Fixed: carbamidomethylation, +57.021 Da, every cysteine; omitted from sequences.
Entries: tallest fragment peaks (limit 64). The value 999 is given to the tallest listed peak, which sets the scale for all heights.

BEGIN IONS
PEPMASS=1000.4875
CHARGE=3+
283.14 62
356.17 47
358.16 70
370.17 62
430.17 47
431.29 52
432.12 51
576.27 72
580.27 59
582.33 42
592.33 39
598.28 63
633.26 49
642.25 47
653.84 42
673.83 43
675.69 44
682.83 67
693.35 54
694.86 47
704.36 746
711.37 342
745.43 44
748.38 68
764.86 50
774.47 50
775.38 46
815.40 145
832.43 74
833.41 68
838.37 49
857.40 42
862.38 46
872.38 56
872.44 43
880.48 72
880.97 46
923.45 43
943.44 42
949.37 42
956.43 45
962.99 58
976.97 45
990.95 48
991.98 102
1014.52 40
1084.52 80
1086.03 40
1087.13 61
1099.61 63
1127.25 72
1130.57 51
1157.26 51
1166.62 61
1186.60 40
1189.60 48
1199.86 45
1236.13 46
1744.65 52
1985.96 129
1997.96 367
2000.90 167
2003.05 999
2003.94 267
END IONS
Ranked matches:
- ESPGQVLPLSGESTAEEASAQVQPPSFEK - 0.60
- something else - 0.40
Measured neutral mass: 2998.441 Da
Fragment matches: 580.27 b6-H2O | 598.28 b6 | 693.35 b7-H2O | 704.36 y6 | 711.37 b7 | 764.86 y14-H2O^2 | 815.40 y7-NH3 | 832.43 y7 | 1130.57 y10

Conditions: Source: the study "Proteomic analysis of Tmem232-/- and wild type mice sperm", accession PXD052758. Sampled organism(s): Mus musculus. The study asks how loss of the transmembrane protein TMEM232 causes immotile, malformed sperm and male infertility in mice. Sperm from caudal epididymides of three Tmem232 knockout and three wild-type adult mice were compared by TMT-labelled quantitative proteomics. Sample conditions: material: sperm from caudal epididymis; time: 8 weeks old; multiplexed genotypes: Tmem232 knockout and wild type. The peptides come from proteins digested with trypsin. Acquisition was done on timsTOF Pro. The software merged each recognised isotope cluster into one peak at charge 1.